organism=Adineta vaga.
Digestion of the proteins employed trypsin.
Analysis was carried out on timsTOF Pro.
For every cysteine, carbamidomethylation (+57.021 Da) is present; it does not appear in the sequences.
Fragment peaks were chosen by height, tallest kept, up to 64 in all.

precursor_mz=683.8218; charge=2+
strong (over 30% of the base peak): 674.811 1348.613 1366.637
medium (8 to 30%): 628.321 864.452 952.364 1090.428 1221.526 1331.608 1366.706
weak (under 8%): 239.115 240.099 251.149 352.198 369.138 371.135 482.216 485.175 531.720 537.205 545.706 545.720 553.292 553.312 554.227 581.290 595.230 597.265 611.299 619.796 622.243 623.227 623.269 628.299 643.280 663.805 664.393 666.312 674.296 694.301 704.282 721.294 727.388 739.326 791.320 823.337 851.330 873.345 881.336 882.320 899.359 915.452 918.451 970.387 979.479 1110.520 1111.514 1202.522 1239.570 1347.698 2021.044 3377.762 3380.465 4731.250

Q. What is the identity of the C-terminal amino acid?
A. Lysine, written K.

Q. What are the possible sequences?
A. QQMDHVCAHLK
ID confidence: very high

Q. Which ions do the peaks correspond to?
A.
| m/z | ion |
|---|---|
| 628.32 | y5 |
| 727.39 | y6 |
| 864.45 | y7 |
| 979.48 | y8 |
| 1110.52 | y9 |
| 619.80 | y10^2+ |
| 739.33 | b6 |
| 899.36 | b7 |
| 970.39 | b8 |
| 554.23 | b9^2+ |
| 611.30 | y5-17 |
| 239.12 | b2-18 |
| 240.10 | b2-17 |
| 371.14 | b3-17 |
| 485.18 | b4-18 |
| 622.24 | b5-18 |
| 623.23 | b5-17 |
| 881.34 | b7-18 |
| 882.32 | b7-17 |
| 952.36 | b8-18 |
| 1090.43 | b9-17 |
| 545.72 | b9-17^2+ |
| 1202.52 | b10-18 |
| 674.81 | p-18^2+ |
| 1366.64 | p |
| 482.22 | internal-CAHL |
| 1111.51 | y9 M+1 |

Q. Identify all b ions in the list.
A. b6, b7, b8 and b9.

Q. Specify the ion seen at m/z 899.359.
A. Ion b7 is the peak at m/z 899.359: the first 7 residues (QQMDHVC), charge 1+.

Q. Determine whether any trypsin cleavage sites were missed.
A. No missed sites.

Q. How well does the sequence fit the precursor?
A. The error is +0.6 ppm, given a calculated m/z of 683.8214.